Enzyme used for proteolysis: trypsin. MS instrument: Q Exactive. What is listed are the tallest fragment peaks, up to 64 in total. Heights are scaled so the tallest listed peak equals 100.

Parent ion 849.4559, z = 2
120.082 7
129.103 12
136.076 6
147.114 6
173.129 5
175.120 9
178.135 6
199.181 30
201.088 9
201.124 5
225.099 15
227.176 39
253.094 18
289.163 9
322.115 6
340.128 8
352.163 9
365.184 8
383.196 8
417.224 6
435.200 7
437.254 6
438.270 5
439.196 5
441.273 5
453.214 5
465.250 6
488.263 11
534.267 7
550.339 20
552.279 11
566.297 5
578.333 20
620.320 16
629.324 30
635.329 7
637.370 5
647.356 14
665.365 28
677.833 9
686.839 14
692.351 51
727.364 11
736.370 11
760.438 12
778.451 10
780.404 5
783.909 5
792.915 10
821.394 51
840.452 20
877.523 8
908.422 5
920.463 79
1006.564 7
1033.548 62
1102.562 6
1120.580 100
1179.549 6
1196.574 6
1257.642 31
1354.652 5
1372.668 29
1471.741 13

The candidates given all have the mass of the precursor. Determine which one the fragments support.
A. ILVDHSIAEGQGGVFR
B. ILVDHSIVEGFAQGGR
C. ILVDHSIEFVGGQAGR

Candidate B. The b and y ions that match come to 16 for A, 24 for B and 17 for C.

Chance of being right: 99%
Fragment ions: 120.082 -> F immonium | 173.129 -> SI-CO internal | 175.120 -> y1+ | 199.181 -> a2+ | 201.124 -> SI internal | 225.099 -> HS internal | 227.176 -> b2+ | 253.094 -> DH internal | 289.163 -> y3+ | 322.115 -> DHS-H2O internal | 340.128 -> DHS internal | 352.163 -> VDH internal | 417.224 -> y4+ | 437.254 -> HSIV internal | 439.196 -> VDHS internal | 441.273 -> b4+ | 453.214 -> DHSI internal | 465.250 -> LVDH internal | 488.263 -> y5+ | 550.339 -> a5+ | 552.279 -> y11-NH3++ | 578.333 -> b5+ | 620.320 -> y12-H2O++ | 629.324 -> y12++ | 635.329 -> y6+ | 637.370 -> a6+ | 647.356 -> b6-H2O+ | 665.365 -> b6+ | 677.833 -> y13-H2O++ | 686.839 -> y13++ | 692.351 -> y7+ | 727.364 -> y14-H2O++ | 736.370 -> y14++ | 760.438 -> b7-H2O+ | 778.451 -> b7+ | 783.909 -> y15-H2O++ | 792.915 -> y15++ | 821.394 -> y8+ | 840.452 -> precursor-H2O++ | 877.523 -> b8+ | 920.463 -> y9+ | 1006.564 -> b9+ | 1033.548 -> y10+ | 1102.562 -> y11-H2O+ | 1120.580 -> y11+ | 1257.642 -> y12+ | 1354.652 -> y13-H2O+ | 1372.668 -> y13+ | 1471.741 -> y14+